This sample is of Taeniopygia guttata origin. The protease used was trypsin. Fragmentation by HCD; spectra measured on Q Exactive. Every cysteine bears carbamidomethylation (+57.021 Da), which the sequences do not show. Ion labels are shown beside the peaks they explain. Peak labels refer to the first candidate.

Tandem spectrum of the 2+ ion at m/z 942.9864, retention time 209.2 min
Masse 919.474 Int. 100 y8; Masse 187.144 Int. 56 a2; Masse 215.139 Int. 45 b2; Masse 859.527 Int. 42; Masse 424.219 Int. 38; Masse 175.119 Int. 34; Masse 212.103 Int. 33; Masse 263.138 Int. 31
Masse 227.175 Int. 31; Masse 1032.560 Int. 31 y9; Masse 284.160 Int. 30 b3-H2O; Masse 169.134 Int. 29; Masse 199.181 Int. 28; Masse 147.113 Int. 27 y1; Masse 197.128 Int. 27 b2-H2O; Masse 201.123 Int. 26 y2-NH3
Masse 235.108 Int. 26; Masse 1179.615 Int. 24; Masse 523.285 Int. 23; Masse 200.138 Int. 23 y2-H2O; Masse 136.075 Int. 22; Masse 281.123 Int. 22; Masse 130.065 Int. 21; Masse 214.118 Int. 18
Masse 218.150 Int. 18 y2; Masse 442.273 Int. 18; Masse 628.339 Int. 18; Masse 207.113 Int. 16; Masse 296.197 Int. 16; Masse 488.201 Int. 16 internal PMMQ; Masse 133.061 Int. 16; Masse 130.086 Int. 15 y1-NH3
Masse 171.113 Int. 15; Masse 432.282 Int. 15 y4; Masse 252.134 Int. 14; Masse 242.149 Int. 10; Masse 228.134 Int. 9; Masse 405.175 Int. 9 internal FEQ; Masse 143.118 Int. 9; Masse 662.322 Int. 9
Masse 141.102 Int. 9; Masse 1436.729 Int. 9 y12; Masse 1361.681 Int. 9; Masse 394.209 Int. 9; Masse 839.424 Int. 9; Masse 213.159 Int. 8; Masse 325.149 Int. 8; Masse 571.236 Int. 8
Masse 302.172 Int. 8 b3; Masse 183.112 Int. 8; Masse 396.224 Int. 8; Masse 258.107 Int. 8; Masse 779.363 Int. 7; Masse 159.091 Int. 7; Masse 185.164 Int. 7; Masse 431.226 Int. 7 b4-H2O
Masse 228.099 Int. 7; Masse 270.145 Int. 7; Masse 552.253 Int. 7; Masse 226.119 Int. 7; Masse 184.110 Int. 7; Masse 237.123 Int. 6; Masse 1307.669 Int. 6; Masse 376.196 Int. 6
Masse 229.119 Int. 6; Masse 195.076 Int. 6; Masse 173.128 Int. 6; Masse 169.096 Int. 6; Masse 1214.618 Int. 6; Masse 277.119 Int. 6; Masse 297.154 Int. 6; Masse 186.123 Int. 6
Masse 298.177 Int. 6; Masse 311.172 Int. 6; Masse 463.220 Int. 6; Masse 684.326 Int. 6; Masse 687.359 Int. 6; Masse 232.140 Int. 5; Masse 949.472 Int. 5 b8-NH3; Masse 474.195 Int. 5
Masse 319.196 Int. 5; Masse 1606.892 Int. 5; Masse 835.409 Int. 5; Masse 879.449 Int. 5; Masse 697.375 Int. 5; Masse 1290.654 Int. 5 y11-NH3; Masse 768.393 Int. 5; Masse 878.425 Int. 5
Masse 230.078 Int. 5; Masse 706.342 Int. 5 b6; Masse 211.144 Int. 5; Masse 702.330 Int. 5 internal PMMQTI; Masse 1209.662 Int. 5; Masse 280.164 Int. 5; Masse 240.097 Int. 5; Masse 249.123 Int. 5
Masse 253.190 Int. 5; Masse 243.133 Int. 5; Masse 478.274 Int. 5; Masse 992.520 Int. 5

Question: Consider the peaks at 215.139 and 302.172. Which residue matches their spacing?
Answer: The separation is 87.033, consistent with serine (S) at residue mass 87.032.

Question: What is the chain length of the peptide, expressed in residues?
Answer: Number of residues: 16.

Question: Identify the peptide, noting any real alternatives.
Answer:
- TLSFEQFLPMMQTIAK, probability 0.99

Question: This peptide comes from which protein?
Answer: Myosin, light chain 6, alkali, smooth muscle and non-muscle (MYL6, A0A674H989), residues 64 to 79; number of other genes with the same peptide: 2.

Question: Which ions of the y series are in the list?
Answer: y1, y2, y4, y8, y9 and y12.

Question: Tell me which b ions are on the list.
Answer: b2, b3 and b6.